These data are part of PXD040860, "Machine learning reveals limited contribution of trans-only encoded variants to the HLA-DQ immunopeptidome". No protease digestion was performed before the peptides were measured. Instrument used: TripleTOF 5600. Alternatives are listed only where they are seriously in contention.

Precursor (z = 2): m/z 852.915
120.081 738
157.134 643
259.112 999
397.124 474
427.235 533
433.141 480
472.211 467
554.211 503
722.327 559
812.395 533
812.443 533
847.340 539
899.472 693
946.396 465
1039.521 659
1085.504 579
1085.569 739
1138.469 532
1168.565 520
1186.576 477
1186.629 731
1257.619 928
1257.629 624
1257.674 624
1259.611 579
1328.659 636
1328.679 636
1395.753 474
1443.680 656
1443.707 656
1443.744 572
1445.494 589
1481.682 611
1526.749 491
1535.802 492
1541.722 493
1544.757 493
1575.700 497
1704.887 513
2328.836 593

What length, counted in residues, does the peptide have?
Residues: 16.

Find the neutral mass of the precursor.
It is 1703.815 Da, since (m/z − 1.00728) × 2 gives that value.

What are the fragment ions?
812.443 = b7; 899.472 = b8; 1085.569 = b9; 1186.576 = b10; 1257.619 = b11; 1328.659 = b12; 1443.680 = b13; 722.327 = b13++; 1544.757 = b14; 1259.611 = y12-H2O; 1168.565 = b10-H2O; 1526.749 = b14-H2O; 157.134 = a2; 472.211 = internal LNED

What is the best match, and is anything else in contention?
ALNEDLRSWTAADTAA 0.99

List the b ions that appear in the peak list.
b7, b8, b9, b10, b11, b12, b13 and b14.

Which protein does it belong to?
HLA class I histocompatibility antigen, B alpha chain (HLA-B, P01889), residues 149 to 164; it is shared, with other genes numbering 2.

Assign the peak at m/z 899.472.
The signal at m/z 899.472 corresponds to b8, namely the first 8 residues (ALNEDLRS), charge 1+.